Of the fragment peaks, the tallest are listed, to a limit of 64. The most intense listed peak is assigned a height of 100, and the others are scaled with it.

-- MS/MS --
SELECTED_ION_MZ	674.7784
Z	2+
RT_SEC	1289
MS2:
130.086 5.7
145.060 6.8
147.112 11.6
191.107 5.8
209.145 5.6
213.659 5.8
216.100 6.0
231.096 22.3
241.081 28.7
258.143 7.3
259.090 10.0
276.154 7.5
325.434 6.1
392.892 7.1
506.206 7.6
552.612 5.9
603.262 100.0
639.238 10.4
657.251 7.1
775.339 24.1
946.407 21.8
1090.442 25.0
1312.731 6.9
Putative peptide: EEGSGNTAPDDEK, almost certain
Formula: C52H81N15O27; Calculated monoisotopic mass: 1347.5426 Da; Mass error: -0.3 ppm; Explained intensity: 73%; Bond coverage: 7 of 12; Protein: Biorientation of chromosomes in cell division protein 1-like 1 (BOD1L1, Q8NFC6); Location: 166-178; Residues the ladder does not order: G3-S4, G5-N6, T7-A8
Peaks accounted for: {"y1": 147.112, "y2": 276.154, "y4": 506.206, "y5": 603.262, "y7": 775.339, "y9": 946.407, "b2": 259.090, "y1-NH3": 130.086, "y2-H2O": 258.143, "b2-H2O": 241.081, "a2": 231.096, "GS internal": 145.060}

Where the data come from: The analysed material came from Homo sapiens. Sample details: material: colorectal tissue, microdissected cells (FFPE); clinical group: adenoma. The peptides result from digestion with trypsin. Fragmentation = HCD.